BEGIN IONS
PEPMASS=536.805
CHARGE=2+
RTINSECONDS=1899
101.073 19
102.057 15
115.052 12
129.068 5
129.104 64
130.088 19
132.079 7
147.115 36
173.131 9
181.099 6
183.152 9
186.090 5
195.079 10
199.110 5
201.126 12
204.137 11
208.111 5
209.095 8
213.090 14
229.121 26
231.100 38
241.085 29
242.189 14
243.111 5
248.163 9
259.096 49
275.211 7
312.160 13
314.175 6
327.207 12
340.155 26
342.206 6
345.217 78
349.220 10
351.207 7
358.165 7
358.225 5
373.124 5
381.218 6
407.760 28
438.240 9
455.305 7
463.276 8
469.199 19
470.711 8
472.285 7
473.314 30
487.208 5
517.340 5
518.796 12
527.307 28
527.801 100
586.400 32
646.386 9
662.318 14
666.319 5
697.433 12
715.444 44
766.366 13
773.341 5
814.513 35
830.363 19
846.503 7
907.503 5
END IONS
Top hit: EEVELKPTK
Confidence in the match: 0.99
Modified residues: none
Elemental formula: C47H81N11O17
Intensity explained: 72%
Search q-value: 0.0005
Observed mass: 1071.595 Da
Specificity: one end was not made by the enzyme
Order not fixed by the main ion series: none
Fragment ions:
102.057 → a1
129.104 → y1-H2O
130.088 → y1-NH3
147.115 → y1
181.099 → int(PT-H2O)
199.110 → int(PT)
201.126 → int(EV-CO)
229.121 → int(EV)
231.100 → a2
241.085 → b2-H2O
242.189 → int(LK)
248.163 → y2
259.096 → b2
327.207 → y3-H2O
340.155 → b3-H2O
342.206 → int(VEL)
345.217 → y3
349.220 → y6-H2O²⁺
358.165 → b3
358.225 → y6²⁺
407.760 → y7²⁺
455.305 → y4-H2O
463.276 → y8-H2O²⁺
469.199 → b4-H2O
472.285 → y8²⁺
473.314 → y4
487.208 → b4
527.801 → precursor-H2O²⁺
586.400 → y5
697.433 → y6-H2O
715.444 → y6
814.513 → y7

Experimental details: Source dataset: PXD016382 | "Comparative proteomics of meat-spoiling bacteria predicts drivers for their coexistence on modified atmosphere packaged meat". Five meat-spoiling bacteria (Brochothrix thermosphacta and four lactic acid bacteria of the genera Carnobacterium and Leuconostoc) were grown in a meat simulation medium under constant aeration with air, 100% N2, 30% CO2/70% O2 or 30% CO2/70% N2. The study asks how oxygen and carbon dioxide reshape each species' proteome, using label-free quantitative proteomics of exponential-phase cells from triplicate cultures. The sample: material: bacterial cells; medium: meat simulation medium; time: exponential growth phase. enzyme=trypsin. The fragmentation method was HCD, and the measurements were made on Q Exactive HF-X.